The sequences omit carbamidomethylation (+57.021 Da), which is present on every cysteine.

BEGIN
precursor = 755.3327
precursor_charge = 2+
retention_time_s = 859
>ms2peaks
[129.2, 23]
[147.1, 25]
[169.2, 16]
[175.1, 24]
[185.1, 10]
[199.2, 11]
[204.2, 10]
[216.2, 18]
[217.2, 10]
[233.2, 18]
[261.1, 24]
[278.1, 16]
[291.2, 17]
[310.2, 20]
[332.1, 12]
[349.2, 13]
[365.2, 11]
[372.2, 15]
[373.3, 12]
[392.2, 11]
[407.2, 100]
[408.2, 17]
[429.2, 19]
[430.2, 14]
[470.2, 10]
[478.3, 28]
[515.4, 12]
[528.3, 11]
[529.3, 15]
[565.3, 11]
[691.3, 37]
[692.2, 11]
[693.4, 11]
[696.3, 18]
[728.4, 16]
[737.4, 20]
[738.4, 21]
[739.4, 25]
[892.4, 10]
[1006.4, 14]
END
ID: TDDTANAQQAEW(kyn)R
Chance of being right: 0.40
Next best: something else - 0.60
Measured neutral mass: 1508.651 Da
Peak assignments:
175.1 → y1
199.2 → b2-H2O
332.1 → b3
365.2 → y2
565.3 → y4
892.4 → y7
1006.4 → y8

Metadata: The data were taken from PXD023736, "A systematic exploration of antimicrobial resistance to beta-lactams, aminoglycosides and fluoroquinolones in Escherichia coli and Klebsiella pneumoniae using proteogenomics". The specimen is from Escherichia coli. Proteolysis was carried out with trypsin. Fragment spectra were generated by HCD and measured on Orbitrap Fusion Lumos. Fragment tolerance: 0.5 m/z.